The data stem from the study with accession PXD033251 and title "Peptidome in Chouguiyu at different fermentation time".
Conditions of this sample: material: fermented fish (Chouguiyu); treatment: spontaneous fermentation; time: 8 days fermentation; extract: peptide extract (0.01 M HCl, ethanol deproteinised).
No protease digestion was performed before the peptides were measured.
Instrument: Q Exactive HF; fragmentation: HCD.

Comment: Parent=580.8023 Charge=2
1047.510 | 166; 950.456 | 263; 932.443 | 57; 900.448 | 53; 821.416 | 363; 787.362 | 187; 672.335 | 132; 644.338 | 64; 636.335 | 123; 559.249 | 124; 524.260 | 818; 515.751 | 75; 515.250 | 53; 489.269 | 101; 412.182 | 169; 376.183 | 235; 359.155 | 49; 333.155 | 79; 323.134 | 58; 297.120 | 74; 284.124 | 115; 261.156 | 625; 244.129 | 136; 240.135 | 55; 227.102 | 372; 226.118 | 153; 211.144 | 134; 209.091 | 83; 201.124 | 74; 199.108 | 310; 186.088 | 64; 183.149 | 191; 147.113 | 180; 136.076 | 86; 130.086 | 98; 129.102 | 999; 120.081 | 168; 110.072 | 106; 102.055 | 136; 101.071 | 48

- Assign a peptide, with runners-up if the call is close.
  IPEGQFIDNK
Confidence: 99%

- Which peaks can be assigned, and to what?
  101.071 → imm. Q
102.055 → imm. E
120.081 → imm. F
129.102 → y(1)-18
130.086 → y(1)-17
147.113 → y(1)
183.149 → a(2)
186.088 → int(GQ)
199.108 → int(PE-28)
209.091 → int(PE-18)
211.144 → b(2)
227.102 → int(PE)
244.129 → y(2)-17
261.156 → y(2)
284.124 → int(PEG)
333.155 → int(GQF)
359.155 → y(3)-17
376.183 → y(3)
412.182 → int(PEGQ)
489.269 → y(4)
515.250 → y(9)-18^2+
515.751 → y(9)-17^2+
524.260 → y(9)^2+
559.249 → int(PEGQF)
636.335 → y(5)
644.338 → a(6)
672.335 → b(6)
821.416 → y(7)
900.448 → b(8)
932.443 → y(8)-18
950.456 → y(8)
1047.510 → y(9)

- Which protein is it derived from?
  Slow skeletal muscle myosin heavy chain isoform 1 (V5RFJ8), residues 734 to 743 (shared; other genes: 2).

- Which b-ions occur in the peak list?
  b2, b6 and b8.